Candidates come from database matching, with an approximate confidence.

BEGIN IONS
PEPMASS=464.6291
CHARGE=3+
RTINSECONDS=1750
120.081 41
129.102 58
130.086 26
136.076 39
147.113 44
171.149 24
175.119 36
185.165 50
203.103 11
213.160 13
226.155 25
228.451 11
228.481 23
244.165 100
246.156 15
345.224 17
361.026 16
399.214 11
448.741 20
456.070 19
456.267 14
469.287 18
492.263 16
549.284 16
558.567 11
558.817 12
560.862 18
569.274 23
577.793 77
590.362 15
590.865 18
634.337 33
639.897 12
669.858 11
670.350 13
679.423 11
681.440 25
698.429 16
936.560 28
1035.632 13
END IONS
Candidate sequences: {"LVSRPKPLSAVPK": 0.90}
Modified residues: none
Elemental formula: C64H114N18O16
Theoretical neutral mass: 1390.8660 Da
Share of listed intensity explained: 40%
Bonds covered: 5 of 12
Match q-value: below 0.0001
Protein match: Protein ELYS (AHCTF1, Q8WYP5)
Protein positions: 1029-1041
Organism: Homo sapiens
Identified fragments: 129.102: y1-H2O, 130.086: y1-NH3, 147.113: y1, 185.165: a2, 213.160: b2, 226.155: y2-H2O, 244.165: y2, 469.287: int. SRPK, 590.362: y11^2, 590.865: y11^2 iso1, 639.897: y12^2, 681.440: b6

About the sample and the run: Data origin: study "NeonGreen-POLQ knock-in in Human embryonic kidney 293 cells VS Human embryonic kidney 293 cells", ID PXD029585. Sample origin: Homo sapiens. Conditions of this sample: strain: HEK-293T; material: nuclear extract; extract: mNeonGreen-Trap immunoprecipitation. Peptides were generated by digestion with trypsin. Fragmentation was carried out by HCD, with Orbitrap Exploris 480 as the instrument.